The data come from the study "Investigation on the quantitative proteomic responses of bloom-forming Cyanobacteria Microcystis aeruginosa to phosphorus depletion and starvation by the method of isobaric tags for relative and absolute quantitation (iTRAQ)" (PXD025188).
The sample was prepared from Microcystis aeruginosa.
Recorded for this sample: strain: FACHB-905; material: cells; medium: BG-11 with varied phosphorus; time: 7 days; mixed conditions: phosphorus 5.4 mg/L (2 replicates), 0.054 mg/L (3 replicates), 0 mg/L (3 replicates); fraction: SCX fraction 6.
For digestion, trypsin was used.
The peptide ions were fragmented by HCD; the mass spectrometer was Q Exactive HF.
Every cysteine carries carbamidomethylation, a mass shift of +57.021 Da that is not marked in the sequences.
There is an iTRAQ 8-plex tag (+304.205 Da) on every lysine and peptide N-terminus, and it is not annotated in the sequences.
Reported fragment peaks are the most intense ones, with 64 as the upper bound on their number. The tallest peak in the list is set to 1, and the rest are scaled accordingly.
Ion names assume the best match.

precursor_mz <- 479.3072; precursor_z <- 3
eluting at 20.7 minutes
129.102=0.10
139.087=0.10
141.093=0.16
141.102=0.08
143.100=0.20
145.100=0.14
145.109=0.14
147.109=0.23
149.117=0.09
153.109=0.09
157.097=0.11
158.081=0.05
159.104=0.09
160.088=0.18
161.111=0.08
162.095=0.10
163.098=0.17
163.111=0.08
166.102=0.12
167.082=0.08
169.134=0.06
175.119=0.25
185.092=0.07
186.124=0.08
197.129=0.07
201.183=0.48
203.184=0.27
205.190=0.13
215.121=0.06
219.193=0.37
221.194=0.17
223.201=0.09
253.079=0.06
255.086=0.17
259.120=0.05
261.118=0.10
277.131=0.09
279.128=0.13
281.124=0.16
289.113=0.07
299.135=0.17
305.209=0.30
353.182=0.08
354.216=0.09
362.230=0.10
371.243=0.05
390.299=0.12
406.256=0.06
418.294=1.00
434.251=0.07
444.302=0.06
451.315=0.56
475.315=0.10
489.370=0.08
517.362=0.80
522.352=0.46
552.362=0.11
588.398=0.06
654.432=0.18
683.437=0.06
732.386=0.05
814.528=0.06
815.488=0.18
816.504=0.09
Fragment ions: y1 +K at 451.315, y2 +A at 522.352, b1 +I at 418.294, b2 +V at 517.362, b5 +PSN at 815.488, b4-H2O at 683.437, a1 at 390.299, a2 at 489.370, internal-PSN-H2O at 281.124, internal-PSN at 299.135, whole tag at 305.209
Best candidate: IVPSNVAK
Probability correct: 98%
Modified residues: only the fixed ones; Calculated monoisotopic mass: 1434.9020 Da; Intensity explained: 38%; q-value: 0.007; Protein match: Cell division protein FtsZ (ftsZ, B0JIG6); Observed mass: 1434.900 Da; Order not fixed by the main ion series: P3-N5